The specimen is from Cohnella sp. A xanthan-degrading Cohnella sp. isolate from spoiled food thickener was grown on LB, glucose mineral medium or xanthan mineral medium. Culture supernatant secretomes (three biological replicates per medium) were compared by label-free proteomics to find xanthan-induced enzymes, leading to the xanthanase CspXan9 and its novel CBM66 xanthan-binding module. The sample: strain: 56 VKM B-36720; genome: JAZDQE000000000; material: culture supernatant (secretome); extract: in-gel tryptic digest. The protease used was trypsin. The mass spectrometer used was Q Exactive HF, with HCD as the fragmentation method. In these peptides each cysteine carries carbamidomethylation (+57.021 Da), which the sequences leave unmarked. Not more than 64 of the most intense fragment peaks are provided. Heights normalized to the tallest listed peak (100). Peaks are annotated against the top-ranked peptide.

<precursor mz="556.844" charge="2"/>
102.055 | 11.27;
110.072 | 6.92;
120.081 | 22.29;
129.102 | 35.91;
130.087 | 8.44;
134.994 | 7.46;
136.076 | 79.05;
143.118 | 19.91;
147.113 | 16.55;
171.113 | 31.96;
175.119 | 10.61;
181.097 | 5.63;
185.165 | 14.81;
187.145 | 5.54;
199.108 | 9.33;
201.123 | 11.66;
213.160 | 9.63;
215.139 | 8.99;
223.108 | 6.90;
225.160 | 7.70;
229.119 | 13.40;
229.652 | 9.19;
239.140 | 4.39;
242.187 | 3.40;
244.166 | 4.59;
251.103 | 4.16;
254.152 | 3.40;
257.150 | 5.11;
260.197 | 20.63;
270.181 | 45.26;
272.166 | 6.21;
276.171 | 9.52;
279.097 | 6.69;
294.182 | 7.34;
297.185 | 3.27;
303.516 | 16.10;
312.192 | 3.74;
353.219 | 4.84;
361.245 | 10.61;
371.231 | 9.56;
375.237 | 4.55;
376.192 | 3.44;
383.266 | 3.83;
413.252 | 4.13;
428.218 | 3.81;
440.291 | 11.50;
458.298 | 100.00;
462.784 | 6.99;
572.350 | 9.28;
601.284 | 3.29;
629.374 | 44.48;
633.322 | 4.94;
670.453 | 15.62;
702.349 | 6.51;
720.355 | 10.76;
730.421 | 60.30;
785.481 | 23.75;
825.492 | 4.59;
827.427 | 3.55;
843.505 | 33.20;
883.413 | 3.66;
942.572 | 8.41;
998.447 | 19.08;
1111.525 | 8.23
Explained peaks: y1 +R (175.119) | y6 (572.350) | y7 +G (629.374) | y8 +T (730.421) | y9 +L (843.505) | y10 +V (942.572) | b2 +GI (171.113) | b3 +V (270.181) | b4 +L (383.266) | b10 (825.492) | y9-H2O++ (413.252) | y10-H2O++ (462.784) | a2 (143.118) | a3 (242.187) | int. VLTG (371.231)
Shortlist:
1) GIVLTGGGGLLR, firm
Formula: C49H89N15O14
Calculated monoisotopic mass: 1111.6713 Da
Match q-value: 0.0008
Protein match: Cell shape-determining protein MreB (mreB, A0ABT6TDT0)
Observed mass: 1111.673 Da
Residues whose order the peaks leave open: G1-I2, G7-L10